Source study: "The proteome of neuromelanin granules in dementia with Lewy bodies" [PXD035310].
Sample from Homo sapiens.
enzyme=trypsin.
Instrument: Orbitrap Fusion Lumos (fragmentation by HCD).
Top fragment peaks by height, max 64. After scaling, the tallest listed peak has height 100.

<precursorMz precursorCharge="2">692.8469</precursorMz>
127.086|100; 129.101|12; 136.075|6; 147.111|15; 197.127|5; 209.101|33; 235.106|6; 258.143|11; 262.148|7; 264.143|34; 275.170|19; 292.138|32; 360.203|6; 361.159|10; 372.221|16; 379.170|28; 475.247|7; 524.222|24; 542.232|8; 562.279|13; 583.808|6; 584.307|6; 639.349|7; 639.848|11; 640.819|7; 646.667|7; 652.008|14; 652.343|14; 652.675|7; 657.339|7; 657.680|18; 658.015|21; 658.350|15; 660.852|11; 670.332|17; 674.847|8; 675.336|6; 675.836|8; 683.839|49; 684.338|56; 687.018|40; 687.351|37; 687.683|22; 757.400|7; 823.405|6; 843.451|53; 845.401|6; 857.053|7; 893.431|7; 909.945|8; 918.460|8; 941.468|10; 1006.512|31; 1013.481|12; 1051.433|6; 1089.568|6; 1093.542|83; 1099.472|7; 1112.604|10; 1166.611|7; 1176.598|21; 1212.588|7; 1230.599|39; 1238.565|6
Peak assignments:
- 147.111: y1
- 275.170: y2
- 475.247: y4
- 562.279: y5
- 843.451: y8
- 1006.512: y9
- 1093.542: y10
- 1230.599: y11
- 292.138: b2
- 379.170: b3
- 542.232: b4
- 823.405: b7
- 1238.565: b11
- 129.101: y1-18
- 258.143: y2-17
- 1212.588: y11-18
- 361.159: b3-18
- 524.222: b4-18
- 127.086: a1
- 264.143: a2
- 683.839: p-18^2+
- 136.075: imm Y
- 684.338: p-18^2+ isotope
Suggested sequence: [Carbamidomethyl]-PHSYPALSAEQK (80%); or something unlisted (20%)
Measured neutral mass: 1383.679 Da